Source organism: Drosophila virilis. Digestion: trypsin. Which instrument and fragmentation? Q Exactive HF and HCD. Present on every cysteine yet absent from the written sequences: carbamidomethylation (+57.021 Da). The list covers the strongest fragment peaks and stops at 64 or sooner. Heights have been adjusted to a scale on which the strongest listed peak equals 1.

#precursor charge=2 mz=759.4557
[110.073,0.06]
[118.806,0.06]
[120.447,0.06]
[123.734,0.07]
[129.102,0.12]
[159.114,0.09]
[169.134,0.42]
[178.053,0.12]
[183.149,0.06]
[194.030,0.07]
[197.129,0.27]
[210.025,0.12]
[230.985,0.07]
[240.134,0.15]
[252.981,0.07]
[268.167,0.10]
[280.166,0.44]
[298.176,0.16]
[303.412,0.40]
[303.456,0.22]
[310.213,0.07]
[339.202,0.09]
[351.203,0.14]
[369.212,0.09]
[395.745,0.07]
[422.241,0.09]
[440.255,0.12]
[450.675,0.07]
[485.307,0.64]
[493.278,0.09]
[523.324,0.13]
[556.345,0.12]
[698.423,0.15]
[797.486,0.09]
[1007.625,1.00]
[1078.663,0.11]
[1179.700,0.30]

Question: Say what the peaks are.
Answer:
* 485.307 = y5+
* 556.345 = y6+
* 698.423 = y8+
* 797.486 = y9+
* 1007.625 = y11+
* 1078.663 = y12+
* 1179.700 = y13+
* 240.134 = b3+
* 339.202 = b4+
* 440.255 = b5+
* 129.102 = y1-H2O+
* 422.241 = b5-H2O+
* 493.278 = b6-H2O+
* 169.134 = int. PV-CO
* 197.129 = int. PV
* 268.167 = int. APV
* 280.166 = int. PVT-H2O
* 298.176 = int. PVT
* 310.213 = int. PLV
* 369.212 = int. APVT
* 523.324 = int. PLVAAA

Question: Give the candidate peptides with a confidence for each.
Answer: AAPVTAPLVAAAPVAAK [confident]

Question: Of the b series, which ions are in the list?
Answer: b3, b4 and b5.

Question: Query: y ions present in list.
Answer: y5, y6, y8, y9, y11, y12 and y13.

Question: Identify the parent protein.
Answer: Msl-2, isoform A (Dvir\msl-2, B4LSG7), residues 469 to 485 (shared; other genes: 1).

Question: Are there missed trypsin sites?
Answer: No missed cleavages.